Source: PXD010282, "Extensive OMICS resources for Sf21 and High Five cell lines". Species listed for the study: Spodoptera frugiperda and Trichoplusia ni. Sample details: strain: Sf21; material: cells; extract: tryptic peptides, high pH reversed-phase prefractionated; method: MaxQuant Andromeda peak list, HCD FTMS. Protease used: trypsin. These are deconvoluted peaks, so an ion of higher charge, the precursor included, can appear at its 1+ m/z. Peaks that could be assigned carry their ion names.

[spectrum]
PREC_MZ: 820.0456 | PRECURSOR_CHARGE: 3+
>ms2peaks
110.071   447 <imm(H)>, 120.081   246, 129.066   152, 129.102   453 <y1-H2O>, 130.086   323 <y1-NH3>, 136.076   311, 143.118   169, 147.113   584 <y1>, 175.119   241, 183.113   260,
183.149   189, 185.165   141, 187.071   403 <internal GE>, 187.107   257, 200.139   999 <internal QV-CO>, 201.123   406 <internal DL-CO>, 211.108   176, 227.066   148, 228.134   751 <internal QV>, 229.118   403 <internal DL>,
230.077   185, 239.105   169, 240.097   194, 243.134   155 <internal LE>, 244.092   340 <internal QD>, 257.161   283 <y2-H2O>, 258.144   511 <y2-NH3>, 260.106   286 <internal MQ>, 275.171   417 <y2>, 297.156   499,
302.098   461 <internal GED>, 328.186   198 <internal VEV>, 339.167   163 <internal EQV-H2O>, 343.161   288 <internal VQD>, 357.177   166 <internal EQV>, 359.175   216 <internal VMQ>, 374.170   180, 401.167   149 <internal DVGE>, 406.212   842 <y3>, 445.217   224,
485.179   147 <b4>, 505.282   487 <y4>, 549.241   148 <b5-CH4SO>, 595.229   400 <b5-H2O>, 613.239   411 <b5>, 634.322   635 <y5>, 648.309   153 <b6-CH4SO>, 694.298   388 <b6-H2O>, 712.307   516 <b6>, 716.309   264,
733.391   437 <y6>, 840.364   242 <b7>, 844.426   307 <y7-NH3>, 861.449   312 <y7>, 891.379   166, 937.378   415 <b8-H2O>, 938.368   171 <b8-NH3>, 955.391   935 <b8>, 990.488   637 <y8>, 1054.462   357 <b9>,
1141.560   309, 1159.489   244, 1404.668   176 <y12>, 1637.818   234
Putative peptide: EM(+15.99)HAQVQDVGEDLEQVEVMQK
Certainty: confident
PTMs: oxidation on M2; Chemical formula: C101H164N28O39S2; Monoisotopic mass: 2457.1152 Da; Error: -0.1 ppm; Matched intensity: 77%; Bond coverage: 14 of 20; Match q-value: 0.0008; Measured neutral mass: 2457.115 Da